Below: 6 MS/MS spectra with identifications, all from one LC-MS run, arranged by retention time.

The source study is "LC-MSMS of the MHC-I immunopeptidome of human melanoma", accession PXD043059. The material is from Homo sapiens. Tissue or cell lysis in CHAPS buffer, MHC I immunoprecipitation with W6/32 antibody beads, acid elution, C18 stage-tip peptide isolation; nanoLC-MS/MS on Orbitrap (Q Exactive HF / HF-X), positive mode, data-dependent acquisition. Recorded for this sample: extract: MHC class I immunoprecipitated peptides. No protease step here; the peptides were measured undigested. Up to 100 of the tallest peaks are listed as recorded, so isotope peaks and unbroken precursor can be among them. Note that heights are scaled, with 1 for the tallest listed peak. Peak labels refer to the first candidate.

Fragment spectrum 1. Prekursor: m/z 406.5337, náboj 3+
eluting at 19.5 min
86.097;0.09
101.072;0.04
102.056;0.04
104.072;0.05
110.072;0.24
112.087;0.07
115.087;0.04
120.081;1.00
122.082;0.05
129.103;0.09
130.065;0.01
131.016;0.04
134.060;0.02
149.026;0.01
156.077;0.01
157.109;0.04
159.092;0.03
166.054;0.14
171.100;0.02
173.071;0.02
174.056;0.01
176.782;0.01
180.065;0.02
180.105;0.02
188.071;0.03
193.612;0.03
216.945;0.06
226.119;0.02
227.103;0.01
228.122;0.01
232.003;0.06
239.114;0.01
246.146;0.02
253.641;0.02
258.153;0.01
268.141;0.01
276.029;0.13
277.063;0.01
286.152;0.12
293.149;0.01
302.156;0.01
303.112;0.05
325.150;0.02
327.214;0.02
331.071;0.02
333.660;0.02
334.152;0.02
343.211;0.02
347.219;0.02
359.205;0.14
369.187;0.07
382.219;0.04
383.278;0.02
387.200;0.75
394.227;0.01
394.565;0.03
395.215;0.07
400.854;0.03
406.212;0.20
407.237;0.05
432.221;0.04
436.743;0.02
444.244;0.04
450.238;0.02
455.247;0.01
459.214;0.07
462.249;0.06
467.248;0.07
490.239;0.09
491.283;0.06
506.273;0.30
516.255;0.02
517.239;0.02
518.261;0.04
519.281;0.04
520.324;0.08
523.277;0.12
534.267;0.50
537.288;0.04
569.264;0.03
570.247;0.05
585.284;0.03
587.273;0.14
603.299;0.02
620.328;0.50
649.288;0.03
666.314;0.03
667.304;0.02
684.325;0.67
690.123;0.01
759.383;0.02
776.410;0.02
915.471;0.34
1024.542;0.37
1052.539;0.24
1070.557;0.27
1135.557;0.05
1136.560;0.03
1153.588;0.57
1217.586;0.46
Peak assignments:
| m/z | ion |
|---|---|
| 101.072 | immonium Q |
| 102.056 | immonium E |
| 110.072 | immonium H |
| 112.087 | immonium R-17 |
| 120.081 | immonium F |
| 166.054 | y1 |
| 226.119 | internal PQ |
| 239.114 | y2-64 |
| 268.141 | b2-18 |
| 286.152 | b2 |
| 303.112 | y2 |
| 334.152 | y5-17^2 |
| 359.205 | a3 |
| 369.187 | b3-18 |
| 382.219 | internal PQR |
| 387.200 | b3 |
| 395.215 | y3-64 |
| 400.854 | p-17^3 |
| 459.214 | y3 |
| 506.273 | a4 |
| 516.255 | b4-18 |
| 517.239 | b4-17 |
| 518.261 | b8-17^2 |
| 519.281 | internal PQRH |
| 523.277 | y4-64 |
| 534.267 | b4 |
| 569.264 | y4-18 |
| 570.247 | y4-17 |
| 587.273 | y4 |
| 620.328 | y5-64 |
| 667.304 | y5-17 |
| 684.325 | y5 |
| 759.383 | b6 |
| 1024.542 | a8 |
| 1052.539 | b8 |
| 1217.586 | p |
Candidate peptides:
  RETFPQRHM[Oxidation], high, 99%
Calculated mass: 1216.5771 Da

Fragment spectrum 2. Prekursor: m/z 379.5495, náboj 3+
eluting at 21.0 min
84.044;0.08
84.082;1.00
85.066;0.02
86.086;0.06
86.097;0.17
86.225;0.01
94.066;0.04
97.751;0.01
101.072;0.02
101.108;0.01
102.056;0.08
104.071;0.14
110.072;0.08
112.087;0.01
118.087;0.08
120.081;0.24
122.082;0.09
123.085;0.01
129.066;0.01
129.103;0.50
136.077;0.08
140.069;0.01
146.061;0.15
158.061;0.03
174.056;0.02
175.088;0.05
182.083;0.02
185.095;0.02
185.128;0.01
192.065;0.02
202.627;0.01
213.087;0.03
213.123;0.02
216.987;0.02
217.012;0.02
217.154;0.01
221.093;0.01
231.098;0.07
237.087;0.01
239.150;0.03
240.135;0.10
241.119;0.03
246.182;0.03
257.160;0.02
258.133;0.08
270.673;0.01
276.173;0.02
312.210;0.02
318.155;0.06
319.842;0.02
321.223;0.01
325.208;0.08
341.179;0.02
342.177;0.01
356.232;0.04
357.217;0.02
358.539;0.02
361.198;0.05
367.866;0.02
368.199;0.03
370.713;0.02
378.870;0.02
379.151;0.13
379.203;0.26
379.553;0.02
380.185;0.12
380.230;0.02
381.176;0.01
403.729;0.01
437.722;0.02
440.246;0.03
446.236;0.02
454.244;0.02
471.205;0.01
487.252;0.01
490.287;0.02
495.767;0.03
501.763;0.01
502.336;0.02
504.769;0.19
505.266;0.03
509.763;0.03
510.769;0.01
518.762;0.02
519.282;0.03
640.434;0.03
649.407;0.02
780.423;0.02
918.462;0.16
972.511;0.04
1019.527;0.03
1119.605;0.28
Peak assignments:
| m/z | ion |
|---|---|
| 84.044 | immonium E-18 |
| 84.082 | immonium K-17 |
| 101.072 | immonium Q |
| 101.108 | a1 |
| 102.056 | immonium E |
| 118.087 | y1 |
| 120.081 | immonium F |
| 240.135 | b2-18 |
| 241.119 | b2-17 |
| 246.182 | y2 |
| 318.155 | b5^2 |
| 325.208 | y5^2 |
| 341.179 | b3-18 |
| 356.232 | y3-18 |
| 357.217 | y3-17 |
| 437.722 | b7-17^2 |
| 440.246 | y7^2 |
| 446.236 | b7^2 |
| 471.205 | b4-17 |
| 495.767 | y8-18^2 |
| 501.763 | b8-17^2 |
| 502.336 | y4 |
| 504.769 | y8^2 |
| 505.266 | y8^2 13C |
| 649.407 | y5 |
Candidate peptides:
  KETEFKQKV, high, 99%
Calculated mass: 1135.6237 Da

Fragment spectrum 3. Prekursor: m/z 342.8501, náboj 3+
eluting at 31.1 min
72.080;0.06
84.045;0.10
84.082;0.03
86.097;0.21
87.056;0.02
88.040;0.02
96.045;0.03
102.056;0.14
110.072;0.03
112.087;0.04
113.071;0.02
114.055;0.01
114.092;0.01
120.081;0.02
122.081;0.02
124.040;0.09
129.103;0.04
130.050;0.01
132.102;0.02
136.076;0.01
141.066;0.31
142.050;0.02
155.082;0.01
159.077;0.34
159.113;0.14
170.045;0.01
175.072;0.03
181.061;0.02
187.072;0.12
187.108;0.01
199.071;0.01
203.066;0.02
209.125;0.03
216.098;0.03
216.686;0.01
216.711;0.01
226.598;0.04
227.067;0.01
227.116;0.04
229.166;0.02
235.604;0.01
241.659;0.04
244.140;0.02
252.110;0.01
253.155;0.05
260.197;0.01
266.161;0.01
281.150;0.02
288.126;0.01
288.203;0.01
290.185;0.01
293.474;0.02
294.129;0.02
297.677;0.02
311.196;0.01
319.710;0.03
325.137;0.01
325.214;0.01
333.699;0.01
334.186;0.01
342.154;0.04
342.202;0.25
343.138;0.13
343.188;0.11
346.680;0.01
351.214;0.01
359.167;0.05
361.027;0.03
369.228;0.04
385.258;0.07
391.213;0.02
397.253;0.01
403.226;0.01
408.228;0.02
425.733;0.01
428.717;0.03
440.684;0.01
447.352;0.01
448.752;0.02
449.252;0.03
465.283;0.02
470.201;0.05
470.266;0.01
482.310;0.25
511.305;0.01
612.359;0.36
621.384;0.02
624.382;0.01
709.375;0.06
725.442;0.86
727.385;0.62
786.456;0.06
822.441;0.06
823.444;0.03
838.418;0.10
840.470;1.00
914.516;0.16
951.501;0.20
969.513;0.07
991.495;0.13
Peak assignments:
| m/z | ion |
|---|---|
| 84.045 | immonium E-18 |
| 86.097 | immonium L/I |
| 88.040 | immonium D |
| 102.056 | immonium E |
| 112.087 | immonium R-17 |
| 114.092 | y1-18 |
| 132.102 | y1 |
| 159.077 | a2 |
| 175.072 | internal DS-28 |
| 187.072 | b2 |
| 203.066 | internal DS |
| 241.659 | y4^2 |
| 244.140 | internal SR |
| 288.203 | y2 |
| 311.196 | y5-17^2 |
| 319.710 | y5^2 |
| 351.214 | internal RPP |
| 359.167 | internal DSR |
| 385.258 | y3 |
| 465.283 | y4-17 |
| 482.310 | y4 |
| 621.384 | y5-17 |
| 725.442 | y6 |
| 840.470 | y7 |
| 951.501 | y8-18 |
| 969.513 | y8 |
Candidate peptides:
  GEDSRPPRL, high, 99%
Calculated mass: 1025.5254 Da

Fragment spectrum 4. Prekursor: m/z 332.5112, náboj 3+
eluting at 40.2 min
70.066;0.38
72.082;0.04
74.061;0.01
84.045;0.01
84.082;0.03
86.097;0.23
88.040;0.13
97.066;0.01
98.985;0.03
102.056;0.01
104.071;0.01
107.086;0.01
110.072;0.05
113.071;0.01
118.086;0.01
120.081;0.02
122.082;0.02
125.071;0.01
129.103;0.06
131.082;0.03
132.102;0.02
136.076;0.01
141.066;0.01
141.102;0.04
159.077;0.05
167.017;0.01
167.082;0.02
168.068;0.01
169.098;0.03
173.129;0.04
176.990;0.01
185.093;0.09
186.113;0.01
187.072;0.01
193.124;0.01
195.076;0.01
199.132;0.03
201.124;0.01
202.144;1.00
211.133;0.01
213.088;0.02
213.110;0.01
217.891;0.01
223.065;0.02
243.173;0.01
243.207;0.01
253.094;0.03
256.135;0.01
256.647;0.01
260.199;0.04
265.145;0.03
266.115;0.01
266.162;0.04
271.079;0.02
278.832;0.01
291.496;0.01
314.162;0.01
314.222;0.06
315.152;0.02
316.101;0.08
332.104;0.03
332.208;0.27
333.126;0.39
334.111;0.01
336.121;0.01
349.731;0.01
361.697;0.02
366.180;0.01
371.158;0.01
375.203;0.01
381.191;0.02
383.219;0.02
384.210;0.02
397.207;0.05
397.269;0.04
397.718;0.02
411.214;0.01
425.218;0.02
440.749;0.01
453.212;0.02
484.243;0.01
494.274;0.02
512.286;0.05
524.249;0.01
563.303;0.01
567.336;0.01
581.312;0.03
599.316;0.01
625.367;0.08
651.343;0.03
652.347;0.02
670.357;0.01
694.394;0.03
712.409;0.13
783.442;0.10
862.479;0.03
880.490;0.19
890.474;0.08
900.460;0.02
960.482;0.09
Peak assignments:
| m/z | ion |
|---|---|
| 70.066 | immonium P |
| 84.082 | immonium K-17 |
| 86.097 | immonium L/I |
| 88.040 | a1 |
| 110.072 | immonium H |
| 131.082 | internal AS-28 |
| 132.102 | y1 |
| 141.066 | internal AS-18 |
| 141.102 | internal PA-28 |
| 159.077 | internal AS |
| 169.098 | internal PA |
| 173.129 | internal SL-28 |
| 185.093 | a2 |
| 195.076 | b2-18 |
| 199.132 | y3^2 |
| 201.124 | internal SL |
| 213.088 | b2 |
| 243.173 | y2-17 |
| 253.094 | internal DH |
| 256.135 | a3 |
| 256.647 | y4^2 |
| 260.199 | y2 |
| 266.115 | b3-18 |
| 266.162 | internal HK |
| 366.180 | internal LDH |
| 371.158 | b4 |
| 381.191 | internal DHK |
| 383.219 | y7-18^2 |
| 440.749 | y8^2 |
| 453.212 | internal SLDH |
| 484.243 | b5 |
| 494.274 | y4-18 |
| 512.286 | y4 |
| 625.367 | y5 |
| 694.394 | y6-18 |
| 712.409 | y6 |
| 783.442 | y7 |
| 862.479 | y8-18 |
| 880.490 | y8 |
Candidate peptides:
  DPASLDHKL, high, 99%
Calculated mass: 994.5084 Da

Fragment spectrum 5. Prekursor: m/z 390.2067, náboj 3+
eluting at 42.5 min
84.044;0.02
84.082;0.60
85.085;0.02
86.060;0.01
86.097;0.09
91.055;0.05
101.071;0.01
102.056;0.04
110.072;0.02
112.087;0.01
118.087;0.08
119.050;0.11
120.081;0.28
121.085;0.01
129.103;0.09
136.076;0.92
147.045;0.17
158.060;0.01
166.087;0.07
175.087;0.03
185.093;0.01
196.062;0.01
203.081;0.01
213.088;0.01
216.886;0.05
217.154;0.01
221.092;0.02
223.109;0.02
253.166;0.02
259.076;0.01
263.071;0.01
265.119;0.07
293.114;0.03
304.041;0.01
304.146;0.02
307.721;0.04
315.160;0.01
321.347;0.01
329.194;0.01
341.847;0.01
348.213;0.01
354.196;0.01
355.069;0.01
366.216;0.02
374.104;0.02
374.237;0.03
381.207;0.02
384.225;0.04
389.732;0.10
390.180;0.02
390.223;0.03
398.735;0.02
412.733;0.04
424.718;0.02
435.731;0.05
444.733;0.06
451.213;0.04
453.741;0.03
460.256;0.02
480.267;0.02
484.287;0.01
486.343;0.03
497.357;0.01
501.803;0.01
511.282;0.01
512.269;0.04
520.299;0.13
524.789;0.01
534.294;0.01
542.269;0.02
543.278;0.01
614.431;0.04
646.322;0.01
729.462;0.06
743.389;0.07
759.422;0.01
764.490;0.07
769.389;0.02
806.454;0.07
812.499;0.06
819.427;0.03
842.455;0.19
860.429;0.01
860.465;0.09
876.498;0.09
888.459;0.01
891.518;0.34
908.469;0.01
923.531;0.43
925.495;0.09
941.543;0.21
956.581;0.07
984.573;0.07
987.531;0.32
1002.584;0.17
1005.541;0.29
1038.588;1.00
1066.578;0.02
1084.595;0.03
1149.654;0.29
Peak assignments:
| m/z | ion |
|---|---|
| 84.044 | immonium E-18 |
| 84.082 | immonium K-17 |
| 85.085 | immonium K-17 13C |
| 86.097 | immonium L/I |
| 102.056 | immonium E |
| 112.087 | immonium R-17 |
| 118.087 | y1 |
| 136.076 | immonium Y |
| 217.154 | y2 |
| 265.119 | a2 |
| 293.114 | b2 |
| 307.721 | y5^2 |
| 486.343 | y4 |
| 497.357 | internal KRLV |
| 614.431 | y5 |
| 729.462 | y6 |
| 812.499 | y7-64 |
| 876.498 | y7 |
| 888.459 | b7-64 |
| 941.543 | y8-64 |
| 987.531 | y8-18 |
| 1005.541 | y8 |
Candidate peptides:
  YEM[Oxidation]DKRLVV, high, 99%
Calculated mass: 1167.5958 Da

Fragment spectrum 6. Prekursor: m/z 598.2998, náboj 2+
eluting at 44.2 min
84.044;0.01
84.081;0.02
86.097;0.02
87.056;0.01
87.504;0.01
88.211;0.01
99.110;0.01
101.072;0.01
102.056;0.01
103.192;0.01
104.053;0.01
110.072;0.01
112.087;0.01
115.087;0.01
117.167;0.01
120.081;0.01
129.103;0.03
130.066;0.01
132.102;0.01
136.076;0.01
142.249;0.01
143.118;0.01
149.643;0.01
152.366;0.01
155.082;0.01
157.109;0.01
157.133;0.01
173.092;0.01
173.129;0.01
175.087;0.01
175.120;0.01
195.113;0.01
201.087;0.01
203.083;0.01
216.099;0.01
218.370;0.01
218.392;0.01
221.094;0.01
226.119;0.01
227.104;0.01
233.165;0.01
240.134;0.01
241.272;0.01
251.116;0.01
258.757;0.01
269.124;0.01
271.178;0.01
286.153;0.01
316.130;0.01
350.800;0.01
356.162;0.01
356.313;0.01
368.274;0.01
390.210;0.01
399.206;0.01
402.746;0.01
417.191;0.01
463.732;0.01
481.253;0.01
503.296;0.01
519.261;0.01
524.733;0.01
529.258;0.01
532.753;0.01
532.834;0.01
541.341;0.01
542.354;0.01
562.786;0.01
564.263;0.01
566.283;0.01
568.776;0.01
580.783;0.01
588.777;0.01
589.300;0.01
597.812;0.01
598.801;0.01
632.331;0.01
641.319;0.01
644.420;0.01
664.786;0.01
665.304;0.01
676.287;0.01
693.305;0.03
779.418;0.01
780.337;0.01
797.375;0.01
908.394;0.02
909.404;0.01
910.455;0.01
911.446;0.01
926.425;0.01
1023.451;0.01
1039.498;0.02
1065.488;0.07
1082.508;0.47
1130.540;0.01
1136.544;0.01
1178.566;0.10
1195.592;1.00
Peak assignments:
| m/z | ion |
|---|---|
| 84.044 | immonium E-18 |
| 86.097 | immonium L/I |
| 101.072 | immonium Q |
| 102.056 | immonium E |
| 104.053 | immonium M |
| 112.087 | immonium R-17 |
| 120.081 | immonium F |
| 132.102 | y1 |
| 269.124 | b2-17 |
| 271.178 | y2-17 |
| 286.153 | b2 |
| 390.210 | y6^2 |
| 417.191 | b3 |
| 503.296 | y4 |
| 532.753 | b8^2 |
| 564.263 | b4 |
| 589.300 | p-18^2 |
| 693.305 | b5 |
| 780.337 | b6 |
| 908.394 | b7 |
| 909.404 | b7 13C |
| 910.455 | y7 |
| 1039.498 | y8 |
| 1195.592 | p |
Candidate peptides:
  REMFESQRI, fairly high, 90%
Calculated mass: 1194.5815 Da